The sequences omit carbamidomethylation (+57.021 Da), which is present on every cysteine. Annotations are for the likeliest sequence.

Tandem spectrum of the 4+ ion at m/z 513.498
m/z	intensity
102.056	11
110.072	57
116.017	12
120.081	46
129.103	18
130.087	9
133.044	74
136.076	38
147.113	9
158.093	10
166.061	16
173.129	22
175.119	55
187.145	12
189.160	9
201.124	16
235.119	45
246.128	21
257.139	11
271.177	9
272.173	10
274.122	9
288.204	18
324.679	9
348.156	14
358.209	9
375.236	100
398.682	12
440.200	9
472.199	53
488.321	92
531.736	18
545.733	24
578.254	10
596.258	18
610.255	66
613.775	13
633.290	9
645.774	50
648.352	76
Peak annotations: y1 = 175.119; y2 = 288.204; y3 = 375.236; y4 = 488.321; y5 = 648.352; y5++ = 324.679; b2 = 235.119; b5 = 633.290; b6++ = 398.682; b7++ = 472.199; b8++ = 545.733; b9++ = 610.255; b10++ = 645.774; y1-NH3 = 158.093; y2-NH3 = 271.177; y3-NH3 = 358.209; internal-LS-CO = 173.129; internal-LS = 201.124; internal-IC-CO = 246.128; internal-IC = 274.122; internal-FEA = 348.156; Imm-E = 102.056; Imm-H = 110.072; Imm-F = 120.081; Imm-C(cam) = 133.044; Imm-Y = 136.076
Rank 1: PHFNHYM(+15.99)FEAICLSIR
Certainty: confident
Competing matches: none close
Modified residues: oxidation on M7
Theoretical neutral mass: 2049.9553 Da
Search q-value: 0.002
Taxon: Homo sapiens

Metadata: The biological material was derived from Homo sapiens. The sample: strain: U2OS; material: cells; treatment: MG132 (proteasome inhibitor); dose: 10 µM; time: 4 h; medium: DMEM with 10% fetal bovine serum; extract: diGly (K-ε-GG) antibody enrichment; fraction: pool P2. The proteins underwent trypsin digestion. Instrument: Q Exactive (fragmentation by HCD).